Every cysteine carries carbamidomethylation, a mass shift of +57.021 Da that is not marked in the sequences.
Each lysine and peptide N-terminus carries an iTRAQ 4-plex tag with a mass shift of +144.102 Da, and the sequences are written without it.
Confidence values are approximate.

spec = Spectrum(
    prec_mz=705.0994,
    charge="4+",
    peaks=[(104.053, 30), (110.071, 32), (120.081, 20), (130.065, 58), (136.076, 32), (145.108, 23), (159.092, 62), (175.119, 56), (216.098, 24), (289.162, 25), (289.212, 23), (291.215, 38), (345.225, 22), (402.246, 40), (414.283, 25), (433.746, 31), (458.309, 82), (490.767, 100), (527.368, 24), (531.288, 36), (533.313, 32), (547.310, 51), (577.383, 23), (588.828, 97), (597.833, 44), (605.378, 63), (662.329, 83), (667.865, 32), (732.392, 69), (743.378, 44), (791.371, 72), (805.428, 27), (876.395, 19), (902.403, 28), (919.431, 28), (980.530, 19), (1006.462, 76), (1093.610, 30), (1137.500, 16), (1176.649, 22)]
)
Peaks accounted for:
175.119,y_1
289.162,y_2
402.246,y_3
531.288,y_4
662.329,y_5
791.371,y_6
919.431,y_7
1006.462,y_8
1137.500,y_9
414.283,b_3
527.368,b_4
433.746,b_7^2
980.530,b_8
490.767,b_8^2
1093.610,b_9
547.310,b_9^2
597.833,b_10^2
805.428,b_14^2
902.403,y_7-17
1176.649,b_10-18
588.828,b_10-18^2
732.392,b_12-18^2
216.098,int SQ
104.053,imm. M
110.071,imm. H
159.092,imm. W
145.108,cleaved tag
Top hit: GVLLSHDNITWTAGAMSQEMEINR
Assignment confidence: 0.99
Other candidates: -
Molecular formula: C117[13C]3H193N34[15N]O39S2 | Calculated mass: 2816.3707 Da | Precursor error: -0.8 ppm | Bond coverage: 16 of 23 | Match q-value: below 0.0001 | Protein match: Long-chain-fatty-acid--CoA ligase ACSBG2 (Acsbg2, Q2XU92) | Position in protein: 236-259 | Measured neutral mass: 2816.368 Da | Order taken from the database: G1-L3, S5-D7, W11-G14

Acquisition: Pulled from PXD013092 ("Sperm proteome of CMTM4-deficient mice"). Sample: Mus musculus. Conditions of this sample: material: sperm; itraq mix: Cmtm4 knockout and wild type. Proteolysis was carried out with trypsin. Spectra from Q Exactive.